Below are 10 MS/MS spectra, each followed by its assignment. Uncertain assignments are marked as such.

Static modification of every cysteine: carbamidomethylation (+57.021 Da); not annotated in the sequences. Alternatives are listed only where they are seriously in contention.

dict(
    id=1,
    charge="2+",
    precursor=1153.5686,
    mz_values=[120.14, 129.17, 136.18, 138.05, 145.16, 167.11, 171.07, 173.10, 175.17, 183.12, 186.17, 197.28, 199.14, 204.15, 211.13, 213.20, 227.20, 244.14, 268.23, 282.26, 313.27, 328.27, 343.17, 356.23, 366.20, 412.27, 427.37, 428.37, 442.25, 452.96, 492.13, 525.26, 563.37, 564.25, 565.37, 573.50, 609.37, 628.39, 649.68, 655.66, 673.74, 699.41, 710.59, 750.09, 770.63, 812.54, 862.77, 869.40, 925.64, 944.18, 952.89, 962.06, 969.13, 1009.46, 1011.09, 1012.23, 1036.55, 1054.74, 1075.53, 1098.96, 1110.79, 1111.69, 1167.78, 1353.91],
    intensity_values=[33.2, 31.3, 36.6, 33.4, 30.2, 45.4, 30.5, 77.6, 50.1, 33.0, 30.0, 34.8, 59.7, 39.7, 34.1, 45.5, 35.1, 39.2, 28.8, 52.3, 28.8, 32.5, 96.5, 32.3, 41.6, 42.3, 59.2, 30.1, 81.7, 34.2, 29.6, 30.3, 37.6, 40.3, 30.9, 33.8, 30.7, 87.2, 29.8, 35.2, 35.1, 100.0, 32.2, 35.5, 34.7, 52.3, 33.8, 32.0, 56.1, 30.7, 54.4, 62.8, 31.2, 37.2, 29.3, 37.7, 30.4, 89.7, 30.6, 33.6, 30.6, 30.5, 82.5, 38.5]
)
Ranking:
- TALPTSGS(ph)SAGELELLAGEVPAR, probability 30%
- TALPTS(ph)GSSAGELELLAGEVPAR, probability 25%
- TALPTSGSS(ph)AGELELLAGEVPAR, probability 25%
- TALPT(ph)SGSSAGELELLAGEVPAR, probability 10%
Source protein: Epsin-1 (EPN1, Q9Y6I3) | Measured neutral mass: 2305.123 Da
Annotated peaks for the first candidate:
- y1, 175.17
- y3, 343.17
- y4, 442.25
- y7, 699.41
- y8, 812.54
- y9, 925.64
- y10, 1054.74
- y11, 1167.78
- y13, 1353.91
- y20++, 1011.09
- b2, 173.10
- b3-H2O, 268.23
- a2, 145.16
- y6 or b7, 628.39

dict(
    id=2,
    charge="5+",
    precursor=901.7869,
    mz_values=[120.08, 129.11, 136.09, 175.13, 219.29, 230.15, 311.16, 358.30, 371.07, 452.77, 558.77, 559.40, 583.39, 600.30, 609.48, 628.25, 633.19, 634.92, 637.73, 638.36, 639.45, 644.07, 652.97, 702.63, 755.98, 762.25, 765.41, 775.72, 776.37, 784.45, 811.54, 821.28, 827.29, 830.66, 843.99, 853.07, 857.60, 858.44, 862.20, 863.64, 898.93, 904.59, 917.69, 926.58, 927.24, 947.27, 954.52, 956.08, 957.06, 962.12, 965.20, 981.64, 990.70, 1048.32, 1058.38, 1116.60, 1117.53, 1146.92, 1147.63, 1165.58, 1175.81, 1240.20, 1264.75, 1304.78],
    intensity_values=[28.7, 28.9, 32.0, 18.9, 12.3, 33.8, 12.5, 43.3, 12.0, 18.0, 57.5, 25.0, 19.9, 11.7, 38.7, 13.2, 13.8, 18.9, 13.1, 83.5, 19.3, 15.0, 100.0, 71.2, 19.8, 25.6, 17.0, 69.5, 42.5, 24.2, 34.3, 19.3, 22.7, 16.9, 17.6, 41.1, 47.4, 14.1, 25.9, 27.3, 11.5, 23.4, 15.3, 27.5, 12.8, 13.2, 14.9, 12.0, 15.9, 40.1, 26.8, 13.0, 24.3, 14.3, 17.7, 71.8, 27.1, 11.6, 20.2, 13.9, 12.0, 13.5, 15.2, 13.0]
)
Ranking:
- TKQPQENTTHVEEVTEAGDS(ph)EGEQSYFVSTPDEHPGGHDR, probability 65%
- TKQPQENTTHVEEVTEAGDSEGEQS(ph)YFVSTPDEHPGGHDR, probability 25%
- TKQPQENTTHVEEVT(ph)EAGDSEGEQSYFVSTPDEHPGGHDR, probability 10%
Source protein: Synemin (SYNM, O15061) | Measured neutral mass: 4503.898 Da
Annotated peaks for the first candidate:
- y1, 175.13
- y6, 638.36
- y8, 904.59
- y8++, 452.77
- y10, 1116.60
- y10++, 558.77
- y11++, 609.48
- y12, 1304.78
- y12++, 652.97
- y13++, 702.63
- y15++, 857.60
- y17++, 965.20
- b2, 230.15
- b3, 358.30
- b5, 583.39
- b10, 1165.58
- b11, 1264.75
- b11++, 633.19
- b13++, 762.25
- b14++, 811.54
- b15++, 862.20
- b16++, 926.58
- b18++, 990.70
- b19++, 1048.32
- b22-H3PO4++, 1175.81
- b23-H3PO4++, 1240.20
- b17++ or y26+++, 962.12
- imm(F), 120.08
- imm(Y), 136.09
- y6 13C, 639.45
- y10 13C, 1117.53

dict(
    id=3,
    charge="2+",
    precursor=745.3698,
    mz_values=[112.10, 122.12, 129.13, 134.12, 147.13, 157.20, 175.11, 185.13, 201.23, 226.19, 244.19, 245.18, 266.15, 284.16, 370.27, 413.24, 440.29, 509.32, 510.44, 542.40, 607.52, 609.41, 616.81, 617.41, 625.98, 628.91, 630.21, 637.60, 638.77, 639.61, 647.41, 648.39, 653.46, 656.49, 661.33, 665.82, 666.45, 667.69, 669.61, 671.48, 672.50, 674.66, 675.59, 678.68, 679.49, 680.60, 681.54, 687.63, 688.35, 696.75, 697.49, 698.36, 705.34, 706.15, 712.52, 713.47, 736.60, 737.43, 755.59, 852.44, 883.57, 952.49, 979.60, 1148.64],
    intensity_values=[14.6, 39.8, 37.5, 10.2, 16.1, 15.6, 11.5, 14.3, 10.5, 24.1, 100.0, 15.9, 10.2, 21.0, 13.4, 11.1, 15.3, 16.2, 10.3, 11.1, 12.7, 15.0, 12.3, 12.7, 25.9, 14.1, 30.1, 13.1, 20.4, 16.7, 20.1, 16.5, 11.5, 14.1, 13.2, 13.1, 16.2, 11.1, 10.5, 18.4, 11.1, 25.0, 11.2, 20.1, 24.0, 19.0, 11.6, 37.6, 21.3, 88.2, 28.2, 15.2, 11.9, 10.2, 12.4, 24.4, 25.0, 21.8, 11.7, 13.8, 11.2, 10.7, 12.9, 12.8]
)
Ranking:
- RS(ph)GAWFYKGLPK, probability 95%
Chemical formula: C68H101N18O18P | Calculated mass: 1488.7279 Da | Precursor error: -1.9 ppm | Backbone bonds with an ion: 5 of 11 | Source protein: Rab effector Noc2 (RPH3AL, Q9UNE2) | Measured neutral mass: 1488.725 Da
Annotated peaks:
- y1, 147.13
- y2, 244.19
- y5, 542.40
- y6, 705.34
- y7, 852.44
- b10-H3PO4, 1148.64
- a1, 129.13
- b2-H3PO4 or y2-H2O, 226.19
- prec-H3PO4++, 696.75
- prec-H2O++, 736.60

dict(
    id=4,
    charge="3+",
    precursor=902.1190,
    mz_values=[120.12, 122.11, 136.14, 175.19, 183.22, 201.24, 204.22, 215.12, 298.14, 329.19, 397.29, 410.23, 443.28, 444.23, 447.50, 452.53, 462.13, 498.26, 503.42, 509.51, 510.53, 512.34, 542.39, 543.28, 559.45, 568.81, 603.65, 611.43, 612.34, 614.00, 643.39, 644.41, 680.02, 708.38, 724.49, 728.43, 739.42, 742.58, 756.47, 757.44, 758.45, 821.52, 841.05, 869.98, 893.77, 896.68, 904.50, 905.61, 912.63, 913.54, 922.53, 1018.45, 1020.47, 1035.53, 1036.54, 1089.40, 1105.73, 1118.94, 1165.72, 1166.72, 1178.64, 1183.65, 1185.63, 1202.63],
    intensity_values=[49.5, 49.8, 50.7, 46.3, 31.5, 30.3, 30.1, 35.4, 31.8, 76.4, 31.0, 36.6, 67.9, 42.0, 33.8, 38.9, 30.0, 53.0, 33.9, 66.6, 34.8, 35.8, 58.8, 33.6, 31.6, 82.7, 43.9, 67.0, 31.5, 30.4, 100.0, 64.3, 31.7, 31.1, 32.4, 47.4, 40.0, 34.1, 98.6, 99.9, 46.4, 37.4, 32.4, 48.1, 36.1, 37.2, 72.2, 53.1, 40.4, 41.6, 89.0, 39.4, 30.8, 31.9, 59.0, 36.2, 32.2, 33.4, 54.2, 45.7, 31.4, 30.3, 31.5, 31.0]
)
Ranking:
- IPADVDPLTITSSLSS(ph)DGVLTVNGPR, probability 45%
- IPADVDPLTITSSLS(ph)SDGVLTVNGPR, probability 40%
- IPADVDPLTITSS(ph)LSSDGVLTVNGPR, probability 10%
Source protein: Alpha-crystallin B chain (CRYAB, P02511) | Measured neutral mass: 2703.335 Da
Annotated peaks for the first candidate:
- y1, 175.19
- y3, 329.19
- y4, 443.28
- y5, 542.39
- y6, 643.39
- y7, 756.47
- y9, 912.63
- b4, 397.29
- b6, 611.43
- b7, 708.38
- b8, 821.52
- b9, 922.53
- b9++, 462.13
- b10, 1035.53
- y12-H3PO4, 1183.65
- a2, 183.22
- b6 13C, 612.34

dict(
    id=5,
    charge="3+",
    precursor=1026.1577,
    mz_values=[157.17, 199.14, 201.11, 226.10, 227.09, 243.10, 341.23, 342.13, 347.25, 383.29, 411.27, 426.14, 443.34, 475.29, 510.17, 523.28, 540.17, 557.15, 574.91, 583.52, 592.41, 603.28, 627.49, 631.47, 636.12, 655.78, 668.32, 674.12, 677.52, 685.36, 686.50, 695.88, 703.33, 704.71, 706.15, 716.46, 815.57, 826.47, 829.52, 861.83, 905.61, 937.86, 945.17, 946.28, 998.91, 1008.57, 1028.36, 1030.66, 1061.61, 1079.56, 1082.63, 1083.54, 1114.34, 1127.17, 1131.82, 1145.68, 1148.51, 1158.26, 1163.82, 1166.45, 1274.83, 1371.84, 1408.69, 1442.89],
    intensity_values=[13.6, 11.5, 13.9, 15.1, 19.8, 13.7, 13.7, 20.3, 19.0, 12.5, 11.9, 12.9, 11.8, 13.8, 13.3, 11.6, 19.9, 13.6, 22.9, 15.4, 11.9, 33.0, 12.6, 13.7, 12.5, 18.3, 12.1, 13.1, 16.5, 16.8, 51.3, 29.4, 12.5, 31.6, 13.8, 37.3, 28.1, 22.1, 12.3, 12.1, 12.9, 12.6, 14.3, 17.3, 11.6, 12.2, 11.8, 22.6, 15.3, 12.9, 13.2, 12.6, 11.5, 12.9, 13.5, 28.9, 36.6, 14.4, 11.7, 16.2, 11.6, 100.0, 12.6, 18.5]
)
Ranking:
- GGAGTGGTGS(ph)PQASLEILAPEDSQVLQQATR, probability 70%
- GGAGT(ph)GGTGSPQASLEILAPEDSQVLQQATR, probability 10%
- GGAGTGGT(ph)GSPQASLEILAPEDSQVLQQATR, probability 10%
- GGAGTGGTGSPQAS(ph)LEILAPEDSQVLQQATR, probability 10%
Source protein: Angiomotin-like protein 2 (AMOTL2, Q9Y2J4) | Measured neutral mass: 3075.451 Da
Annotated peaks for the first candidate:
- y3, 347.25
- y4, 475.29
- y5, 603.28
- y6, 716.46
- y7, 815.57
- y9, 1030.66
- y10, 1145.68
- y11, 1274.83
- y12, 1371.84
- y12++, 686.50
- b4, 243.10
- b12, 1008.57
- b13, 1079.56
- b14, 1166.45
- b16, 1408.69
- b16++, 704.71
- b24++, 1131.82
- y1-H2O, 157.17
- b6-H2O, 383.29
- b10-H3PO4, 685.36
- b14-H2O, 1148.51
- b15-H2O++, 631.47
- b16-H2O++, 695.88
- b24-H3PO4++, 1082.63
- y13 or b30-H2O++, 1442.89

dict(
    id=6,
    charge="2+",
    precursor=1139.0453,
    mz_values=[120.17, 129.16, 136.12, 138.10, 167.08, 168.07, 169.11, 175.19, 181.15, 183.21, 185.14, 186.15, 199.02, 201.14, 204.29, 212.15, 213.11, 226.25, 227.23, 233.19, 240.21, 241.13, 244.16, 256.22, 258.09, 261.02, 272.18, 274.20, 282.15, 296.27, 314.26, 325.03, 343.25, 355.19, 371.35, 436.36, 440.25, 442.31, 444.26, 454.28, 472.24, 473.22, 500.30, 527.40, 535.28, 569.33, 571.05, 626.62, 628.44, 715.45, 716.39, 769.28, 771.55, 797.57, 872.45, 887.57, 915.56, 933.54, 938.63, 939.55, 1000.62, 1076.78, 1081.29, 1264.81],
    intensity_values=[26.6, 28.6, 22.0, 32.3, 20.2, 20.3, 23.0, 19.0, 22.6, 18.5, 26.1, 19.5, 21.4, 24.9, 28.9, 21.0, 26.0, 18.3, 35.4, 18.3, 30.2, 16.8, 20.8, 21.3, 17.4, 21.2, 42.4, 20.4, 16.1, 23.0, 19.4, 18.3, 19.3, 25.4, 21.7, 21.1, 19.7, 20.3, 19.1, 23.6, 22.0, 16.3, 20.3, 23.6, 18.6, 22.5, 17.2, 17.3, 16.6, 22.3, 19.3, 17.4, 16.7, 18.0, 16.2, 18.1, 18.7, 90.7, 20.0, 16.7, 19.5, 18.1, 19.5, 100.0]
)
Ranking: unknown
Measured neutral mass: 2276.076 Da

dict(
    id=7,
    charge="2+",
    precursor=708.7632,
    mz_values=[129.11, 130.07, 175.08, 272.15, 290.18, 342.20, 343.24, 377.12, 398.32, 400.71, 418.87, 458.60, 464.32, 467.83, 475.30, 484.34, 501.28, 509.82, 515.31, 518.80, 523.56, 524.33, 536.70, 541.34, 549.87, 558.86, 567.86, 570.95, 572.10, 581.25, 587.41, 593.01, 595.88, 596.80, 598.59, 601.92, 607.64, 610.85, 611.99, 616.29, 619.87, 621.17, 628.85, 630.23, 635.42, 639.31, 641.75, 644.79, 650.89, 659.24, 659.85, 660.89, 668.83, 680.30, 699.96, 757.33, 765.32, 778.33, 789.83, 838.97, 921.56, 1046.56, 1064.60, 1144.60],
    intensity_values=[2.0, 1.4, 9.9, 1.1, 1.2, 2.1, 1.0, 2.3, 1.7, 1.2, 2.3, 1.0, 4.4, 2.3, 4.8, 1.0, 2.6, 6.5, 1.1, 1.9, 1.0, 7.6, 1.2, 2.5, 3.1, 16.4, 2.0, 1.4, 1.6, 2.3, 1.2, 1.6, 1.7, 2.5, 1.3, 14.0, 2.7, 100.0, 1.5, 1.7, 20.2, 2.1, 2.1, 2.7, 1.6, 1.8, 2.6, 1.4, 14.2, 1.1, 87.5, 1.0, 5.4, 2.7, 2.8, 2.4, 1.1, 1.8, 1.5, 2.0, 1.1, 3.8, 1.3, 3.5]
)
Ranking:
- SDS(ph)LRS(ph)FSSDR, probability 70%
- S(ph)DSLRS(ph)FSSDR, probability 20%
Source protein: Ankyrin-2 (ANK2, Q01484) | Measured neutral mass: 1415.512 Da
Annotated peaks for the first candidate:
- y3, 377.12
- y4, 464.32
- y5, 610.85
- y7++, 467.83
- y8++, 524.33
- y9++, 607.64
- y6-H3PO4, 680.30
- y7-H3PO4++, 418.87
- y8-H3PO4++, 475.30
- y9-H3PO4++, 558.86
- b5-H3PO4, 541.34
- b5-H2O, 621.17
- b10-H3PO4, 1144.60
- a3, 342.20
- y1 or a2, 175.08
- prec-H3PO4++, 659.85
- prec-H2O++, 699.96
- y5 13C, 611.99

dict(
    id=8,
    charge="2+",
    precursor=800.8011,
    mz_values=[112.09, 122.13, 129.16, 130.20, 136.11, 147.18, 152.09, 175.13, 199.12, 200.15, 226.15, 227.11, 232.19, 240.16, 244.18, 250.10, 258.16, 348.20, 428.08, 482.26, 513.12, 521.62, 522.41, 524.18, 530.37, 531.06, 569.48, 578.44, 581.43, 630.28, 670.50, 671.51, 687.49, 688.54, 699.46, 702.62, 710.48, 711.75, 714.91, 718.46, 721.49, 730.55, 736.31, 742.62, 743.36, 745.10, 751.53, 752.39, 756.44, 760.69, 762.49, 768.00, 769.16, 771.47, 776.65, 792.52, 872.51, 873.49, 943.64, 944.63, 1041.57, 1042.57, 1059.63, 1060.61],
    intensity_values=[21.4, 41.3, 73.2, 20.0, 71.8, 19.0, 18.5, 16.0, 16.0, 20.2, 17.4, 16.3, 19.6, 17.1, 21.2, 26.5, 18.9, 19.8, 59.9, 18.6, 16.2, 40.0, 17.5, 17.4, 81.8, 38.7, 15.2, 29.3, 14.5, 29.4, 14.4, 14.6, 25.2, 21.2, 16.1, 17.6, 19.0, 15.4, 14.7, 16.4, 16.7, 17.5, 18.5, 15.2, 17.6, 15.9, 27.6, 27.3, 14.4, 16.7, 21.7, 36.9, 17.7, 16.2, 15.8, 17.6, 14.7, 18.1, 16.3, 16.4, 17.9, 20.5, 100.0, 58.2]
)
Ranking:
- QS(ph)M(ox)SEASLEVTS(ph)R, probability 70%
- QSM(ox)S(ph)EASLEVTS(ph)R, probability 15%
- something unlisted, probability 15%
Source protein: Ankyrin repeat domain-containing protein 26 (ANKRD26, Q9UPS8) | Measured neutral mass: 1599.588 Da
Annotated peaks for the first candidate:
- y1, 175.13
- y5, 671.51
- b4, 530.37
- y2-H3PO4, 244.18
- y4-H2O, 524.18
- y10-H3PO4++, 531.06
- b4-NH3, 513.12

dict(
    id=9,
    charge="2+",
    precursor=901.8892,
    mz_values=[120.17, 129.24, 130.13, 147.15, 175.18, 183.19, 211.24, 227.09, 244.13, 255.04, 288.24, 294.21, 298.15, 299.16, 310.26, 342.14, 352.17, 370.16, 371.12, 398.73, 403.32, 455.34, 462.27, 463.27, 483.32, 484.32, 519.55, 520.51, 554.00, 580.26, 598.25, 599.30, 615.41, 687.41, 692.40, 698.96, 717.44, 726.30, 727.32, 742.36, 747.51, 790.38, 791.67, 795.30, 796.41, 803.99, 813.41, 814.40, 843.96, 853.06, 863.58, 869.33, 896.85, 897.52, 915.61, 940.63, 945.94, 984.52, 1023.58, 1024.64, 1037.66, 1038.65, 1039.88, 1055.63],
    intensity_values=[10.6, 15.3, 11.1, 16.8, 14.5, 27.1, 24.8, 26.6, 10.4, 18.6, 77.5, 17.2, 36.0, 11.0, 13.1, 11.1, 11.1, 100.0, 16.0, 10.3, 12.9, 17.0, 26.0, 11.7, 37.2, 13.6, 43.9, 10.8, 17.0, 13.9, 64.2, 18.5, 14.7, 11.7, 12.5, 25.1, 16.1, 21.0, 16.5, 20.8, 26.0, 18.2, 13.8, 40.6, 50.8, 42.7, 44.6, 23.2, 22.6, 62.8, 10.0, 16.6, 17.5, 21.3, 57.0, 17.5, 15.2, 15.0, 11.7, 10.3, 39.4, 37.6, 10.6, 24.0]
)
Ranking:
- LPSGS(ph)GAAS(ph)PTGSAVDIR, probability 75%
- LPS(ph)GSGAAS(ph)PTGSAVDIR, probability 20%
Source protein: Neuroblast differentiation-associated protein AHNAK (AHNAK, Q09666) | Measured neutral mass: 1801.764 Da
Annotated peaks for the first candidate:
- y1, 175.18
- y2, 288.24
- y3, 403.32
- y7, 717.44
- y9, 915.61
- b2, 211.24
- b3, 298.15
- y9-H2O, 897.52
- y10-H3PO4, 984.52
- y11-H3PO4, 1055.63
- y17-H3PO4++, 796.41
- b9-H3PO4, 790.38
- a2, 183.19
- prec-H3PO4++, 853.06

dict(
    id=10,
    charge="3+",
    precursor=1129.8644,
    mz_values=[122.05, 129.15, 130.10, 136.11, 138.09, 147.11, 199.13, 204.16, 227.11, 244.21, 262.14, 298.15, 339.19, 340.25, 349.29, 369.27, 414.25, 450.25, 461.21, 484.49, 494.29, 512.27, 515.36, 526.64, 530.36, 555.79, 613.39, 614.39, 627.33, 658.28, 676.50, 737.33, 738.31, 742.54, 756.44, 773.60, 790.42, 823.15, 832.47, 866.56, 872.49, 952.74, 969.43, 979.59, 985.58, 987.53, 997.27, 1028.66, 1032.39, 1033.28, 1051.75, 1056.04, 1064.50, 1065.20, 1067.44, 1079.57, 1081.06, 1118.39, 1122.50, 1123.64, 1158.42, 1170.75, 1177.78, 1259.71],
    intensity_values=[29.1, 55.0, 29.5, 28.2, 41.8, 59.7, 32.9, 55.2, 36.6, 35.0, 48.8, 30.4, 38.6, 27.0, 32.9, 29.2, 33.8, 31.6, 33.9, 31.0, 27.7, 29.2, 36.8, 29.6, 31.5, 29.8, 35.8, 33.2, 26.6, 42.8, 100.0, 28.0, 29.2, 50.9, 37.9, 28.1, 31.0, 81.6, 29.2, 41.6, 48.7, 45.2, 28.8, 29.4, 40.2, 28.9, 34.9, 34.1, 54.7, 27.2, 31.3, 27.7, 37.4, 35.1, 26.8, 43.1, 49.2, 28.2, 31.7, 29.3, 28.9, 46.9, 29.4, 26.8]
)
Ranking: no peptide assigned
Measured neutral mass: 3386.571 Da

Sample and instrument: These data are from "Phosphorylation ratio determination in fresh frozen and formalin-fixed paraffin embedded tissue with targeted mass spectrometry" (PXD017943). The biological source of the sample is Homo sapiens. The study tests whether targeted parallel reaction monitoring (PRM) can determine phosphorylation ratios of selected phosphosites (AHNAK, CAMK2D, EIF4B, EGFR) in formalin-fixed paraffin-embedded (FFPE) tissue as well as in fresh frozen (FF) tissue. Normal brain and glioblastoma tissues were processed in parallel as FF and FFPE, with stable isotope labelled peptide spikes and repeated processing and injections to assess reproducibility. Acquired on Orbitrap Fusion Lumos. The fragment scans are low resolution (about ±0.5 m/z).